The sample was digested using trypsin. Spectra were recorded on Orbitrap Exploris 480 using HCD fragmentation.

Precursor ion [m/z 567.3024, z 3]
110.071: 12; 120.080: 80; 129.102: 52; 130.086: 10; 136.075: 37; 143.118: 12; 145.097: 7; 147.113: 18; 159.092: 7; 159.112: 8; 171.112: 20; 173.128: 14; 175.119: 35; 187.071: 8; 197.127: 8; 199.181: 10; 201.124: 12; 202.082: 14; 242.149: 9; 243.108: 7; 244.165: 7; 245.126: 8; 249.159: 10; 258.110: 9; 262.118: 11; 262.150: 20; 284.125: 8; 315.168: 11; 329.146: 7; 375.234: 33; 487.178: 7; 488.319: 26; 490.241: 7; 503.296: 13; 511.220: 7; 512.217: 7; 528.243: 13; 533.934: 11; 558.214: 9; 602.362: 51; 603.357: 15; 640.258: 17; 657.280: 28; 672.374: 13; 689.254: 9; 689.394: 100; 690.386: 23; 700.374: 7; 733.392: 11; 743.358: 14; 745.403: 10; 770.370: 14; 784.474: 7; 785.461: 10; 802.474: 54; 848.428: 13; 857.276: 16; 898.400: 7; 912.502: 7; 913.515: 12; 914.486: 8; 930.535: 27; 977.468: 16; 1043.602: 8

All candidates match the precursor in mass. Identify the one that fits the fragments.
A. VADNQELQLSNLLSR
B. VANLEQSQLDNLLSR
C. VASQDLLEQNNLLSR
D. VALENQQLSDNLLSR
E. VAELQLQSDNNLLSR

Choose A, VADNQELQLSNLLSR. Tally of matched b and y ions: 13 for A, 6 for B, 6 for C, 6 for D and 6 for E.

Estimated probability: 0.99
Peak labels: 175.119 y1 | 262.150 y2 | 375.234 y3 | 488.319 y4 | 602.362 y5 | 689.394 y6 | 802.474 y7 | 930.535 y8 | 1043.602 y9 | 171.112 b2 | 528.243 b5 | 657.280 b6 | 770.370 b7 | 245.126 y2-17 | 672.374 y6-17 | 784.474 y7-18 | 785.461 y7-17 | 913.515 y8-17 | 511.220 b5-17 | 640.258 b6-17 | 143.118 a2 | 173.128 LS-28 internal | 187.071 AD internal | 201.124 LS internal | 202.082 SN internal | 242.149 LQ internal | 243.108 NQ internal | 258.110 QE internal | 315.168 LSN internal | 487.178 DNQE internal